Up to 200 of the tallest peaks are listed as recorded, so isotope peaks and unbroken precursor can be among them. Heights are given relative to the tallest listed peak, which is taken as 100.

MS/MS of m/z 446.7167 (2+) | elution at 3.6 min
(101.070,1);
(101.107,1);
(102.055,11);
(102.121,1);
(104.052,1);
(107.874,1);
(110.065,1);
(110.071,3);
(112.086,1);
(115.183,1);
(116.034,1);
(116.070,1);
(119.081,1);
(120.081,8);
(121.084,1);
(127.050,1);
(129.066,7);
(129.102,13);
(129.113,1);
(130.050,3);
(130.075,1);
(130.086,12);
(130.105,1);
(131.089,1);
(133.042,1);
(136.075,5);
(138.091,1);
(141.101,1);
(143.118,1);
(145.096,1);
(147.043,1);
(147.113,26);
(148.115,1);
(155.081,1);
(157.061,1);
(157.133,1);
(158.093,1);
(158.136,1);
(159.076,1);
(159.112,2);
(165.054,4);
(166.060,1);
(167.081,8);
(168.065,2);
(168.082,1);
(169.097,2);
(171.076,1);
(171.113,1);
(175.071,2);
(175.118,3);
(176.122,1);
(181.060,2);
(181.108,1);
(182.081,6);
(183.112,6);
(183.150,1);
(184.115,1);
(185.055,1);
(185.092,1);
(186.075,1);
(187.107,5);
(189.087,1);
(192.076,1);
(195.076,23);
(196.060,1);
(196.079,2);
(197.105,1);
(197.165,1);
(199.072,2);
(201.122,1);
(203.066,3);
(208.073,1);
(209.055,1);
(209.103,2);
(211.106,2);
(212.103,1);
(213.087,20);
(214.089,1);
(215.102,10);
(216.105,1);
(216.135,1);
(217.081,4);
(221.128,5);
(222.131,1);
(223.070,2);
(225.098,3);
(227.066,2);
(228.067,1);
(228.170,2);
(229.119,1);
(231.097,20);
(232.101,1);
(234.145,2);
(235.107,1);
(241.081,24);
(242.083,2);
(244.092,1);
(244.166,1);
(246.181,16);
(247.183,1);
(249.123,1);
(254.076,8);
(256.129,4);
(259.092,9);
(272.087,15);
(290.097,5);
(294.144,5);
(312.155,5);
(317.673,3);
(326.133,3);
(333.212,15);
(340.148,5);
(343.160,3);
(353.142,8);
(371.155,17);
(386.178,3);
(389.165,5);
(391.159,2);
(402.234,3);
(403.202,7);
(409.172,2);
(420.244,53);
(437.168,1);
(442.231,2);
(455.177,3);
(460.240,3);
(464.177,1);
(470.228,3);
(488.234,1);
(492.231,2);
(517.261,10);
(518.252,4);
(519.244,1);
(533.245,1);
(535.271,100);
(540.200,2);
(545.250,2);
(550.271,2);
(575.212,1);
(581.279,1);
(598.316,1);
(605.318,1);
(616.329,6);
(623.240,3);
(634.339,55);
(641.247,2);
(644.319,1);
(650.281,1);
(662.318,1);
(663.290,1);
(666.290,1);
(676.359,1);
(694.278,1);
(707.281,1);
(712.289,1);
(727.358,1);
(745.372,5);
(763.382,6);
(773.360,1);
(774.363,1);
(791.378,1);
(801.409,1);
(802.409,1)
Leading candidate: EEVDSSVK
ID confidence: 0.99
Could also be: none
Elemental formula: C36H61N9O17; Theoretical neutral mass: 891.4185 Da; Precursor error: +0.3 ppm; Matched intensity: 64%; Bonds covered: 7 of 7; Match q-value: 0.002; Precursor neutral mass: 891.419 Da; Stretches of unproven order: none
Interpreted peaks:
147.11 → y1
246.18 → y2
333.21 → y3
420.24 → y4
535.27 → y5
634.34 → y6
317.67 → y6^2
763.38 → y7
259.09 → b2
129.10 → y1-18
130.09 → y1-17
228.17 → y2-18
402.23 → y4-18
517.26 → y5-18
616.33 → y6-18
745.37 → y7-18
241.08 → b2-18
340.15 → b3-18
455.18 → b4-18
102.06 → a1
231.10 → a2
157.06 → internal SS-18
159.11 → internal SV-28
169.10 → internal SV-18
175.07 → internal SS
185.06 → internal DS-18
187.11 → internal SV
201.12 → internal EV-28
203.07 → internal DS
211.11 → internal EV-18
215.10 → internal VD
229.12 → internal EV
272.09 → internal DSS-18
290.10 → internal DSS
389.17 → internal VDSS
101.11 → imm K
131.09 → y1-17 iso1
148.12 → y1 iso1
216.11 → internal VD iso1
232.10 → a2 iso1
242.08 → b2-18 iso1
247.18 → y2 iso1

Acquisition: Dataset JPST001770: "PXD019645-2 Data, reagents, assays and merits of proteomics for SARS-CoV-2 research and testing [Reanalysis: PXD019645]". Digested with trypsin. The peptides were measured on Orbitrap Fusion Lumos.